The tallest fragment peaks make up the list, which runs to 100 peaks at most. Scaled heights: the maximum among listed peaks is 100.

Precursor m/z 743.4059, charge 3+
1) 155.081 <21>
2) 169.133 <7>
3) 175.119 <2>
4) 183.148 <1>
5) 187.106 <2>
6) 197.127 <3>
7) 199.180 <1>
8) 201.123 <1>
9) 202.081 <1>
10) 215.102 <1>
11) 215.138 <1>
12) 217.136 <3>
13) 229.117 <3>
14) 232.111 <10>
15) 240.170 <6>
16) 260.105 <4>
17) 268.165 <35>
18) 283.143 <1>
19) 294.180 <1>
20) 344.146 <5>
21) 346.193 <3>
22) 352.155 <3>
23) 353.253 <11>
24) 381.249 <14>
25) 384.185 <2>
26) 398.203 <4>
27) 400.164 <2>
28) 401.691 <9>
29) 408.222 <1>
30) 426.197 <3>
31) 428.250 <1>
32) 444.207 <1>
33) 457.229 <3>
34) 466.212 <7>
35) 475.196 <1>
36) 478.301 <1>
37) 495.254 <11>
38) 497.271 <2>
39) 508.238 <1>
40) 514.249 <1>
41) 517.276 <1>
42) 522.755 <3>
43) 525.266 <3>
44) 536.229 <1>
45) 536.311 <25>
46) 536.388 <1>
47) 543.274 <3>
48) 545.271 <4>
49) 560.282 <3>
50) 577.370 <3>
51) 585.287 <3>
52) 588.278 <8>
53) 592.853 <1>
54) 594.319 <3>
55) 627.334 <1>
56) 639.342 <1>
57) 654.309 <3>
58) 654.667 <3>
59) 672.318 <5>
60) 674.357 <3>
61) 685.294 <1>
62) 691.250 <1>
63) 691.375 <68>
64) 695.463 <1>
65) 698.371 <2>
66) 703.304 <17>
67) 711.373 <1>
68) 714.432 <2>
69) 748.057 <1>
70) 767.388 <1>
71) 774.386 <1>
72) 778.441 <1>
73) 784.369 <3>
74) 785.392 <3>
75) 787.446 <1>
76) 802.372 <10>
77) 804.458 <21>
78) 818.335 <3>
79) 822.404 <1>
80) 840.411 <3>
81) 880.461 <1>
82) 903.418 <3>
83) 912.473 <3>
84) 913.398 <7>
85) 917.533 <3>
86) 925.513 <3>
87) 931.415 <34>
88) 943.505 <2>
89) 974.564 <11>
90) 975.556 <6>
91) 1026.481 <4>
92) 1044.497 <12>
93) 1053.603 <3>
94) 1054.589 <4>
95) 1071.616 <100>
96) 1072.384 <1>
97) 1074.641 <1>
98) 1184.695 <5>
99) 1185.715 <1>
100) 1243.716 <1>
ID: C(cam)VSAGIDVEIIPGILPVSNFK
Est. probability: 0.99
Also possible: n/a
Modifications: carbamidomethylation on C1
Elemental formula: C101H166N24O30S
Theoretical neutral mass: 2227.1922 Da
Mass error: +1.6 ppm
Cleavages seen: 16 of 20
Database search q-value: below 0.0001
Protein: 5,10-methylenetetrahydrofolate reductase (metF, P0AEZ1)
Precursor neutral mass: 2227.196 Da
Residues the ladder does not order: C1-V2, S3-G5, F20-K21
Ions assigned:
y10: 1071.616
y6: 691.375
int(IPG): 268.165
b9: 931.415
y10²⁺: 536.311
int(PG): 155.081
y7: 804.458
b7: 703.304
int(IIPG): 381.249
b10: 1044.497
y9: 974.564
y4: 495.254
b8: 802.372
a2: 232.111
b6: 588.278
int(PV-CO): 169.133
b9-H2O: 913.398
y11: 1184.695
int(DVE): 344.146
b10-H2O: 1026.481
b2: 260.105
y10-NH3: 1054.589
int(PVSNF): 545.271
int(PVSN): 398.203
y8: 917.533
int(ID): 229.117
int(IDVE): 457.229
a6: 560.282
int(PGILPV): 577.370
y10-H2O: 1053.603
a9: 903.418
b8-H2O: 784.369
y6²⁺: 346.193
y5: 594.319
int(PV): 197.127
int(VS): 187.106
b4-H2O: 400.164
int(DV): 215.102
b7-H2O: 685.294
b5: 475.196
y3: 408.222
y2: 294.180
y11²⁺: 592.853
int(SN): 202.081
int(ID-CO): 201.123
int(PGILP): 478.301

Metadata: The study covers Escherichia coli and Bacillus subtilis subsp. subtilis 6051-HGW. Experimental condition: strain: K12; material: cells; medium: M9 minimal medium with glucose; treatment: glucose-2-13C labeling; dose: 0% 13C2 glucose (natural abundance). Proteolytic enzyme: trypsin. Fragmentation: HCD; instrument: Q Exactive Plus.